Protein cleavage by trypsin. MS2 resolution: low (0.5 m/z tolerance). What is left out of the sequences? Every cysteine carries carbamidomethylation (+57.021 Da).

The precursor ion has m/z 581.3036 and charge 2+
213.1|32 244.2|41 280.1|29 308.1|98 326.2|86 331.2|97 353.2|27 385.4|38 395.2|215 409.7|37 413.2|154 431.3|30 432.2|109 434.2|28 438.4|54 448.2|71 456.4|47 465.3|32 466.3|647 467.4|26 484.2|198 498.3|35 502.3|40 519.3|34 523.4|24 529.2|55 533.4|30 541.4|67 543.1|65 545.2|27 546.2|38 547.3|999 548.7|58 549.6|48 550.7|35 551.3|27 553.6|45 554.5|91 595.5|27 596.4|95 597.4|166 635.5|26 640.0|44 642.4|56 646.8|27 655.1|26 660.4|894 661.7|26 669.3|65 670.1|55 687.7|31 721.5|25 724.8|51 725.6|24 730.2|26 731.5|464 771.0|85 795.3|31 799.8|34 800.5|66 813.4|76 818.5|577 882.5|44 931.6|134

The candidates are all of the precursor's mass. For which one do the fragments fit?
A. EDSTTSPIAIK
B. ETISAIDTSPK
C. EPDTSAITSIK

Select B (ETISAIDTSPK). Series b and y, matched ions: 2 for A, 13 for B and 1 for C.

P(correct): 99%
Peak annotations: 213.1 -> b2-H2O; 244.2 -> y2; 326.2 -> b3-H2O; 331.2 -> y3; 413.2 -> b4-H2O; 431.3 -> b4; 432.2 -> y4; 466.3 -> y9^2; 484.2 -> b5-H2O; 502.3 -> b5; 547.3 -> y5; 597.4 -> b6-H2O; 642.4 -> y6-H2O; 660.4 -> y6; 731.5 -> y7; 800.5 -> y8-H2O; 813.4 -> b8-H2O; 818.5 -> y8; 931.6 -> y9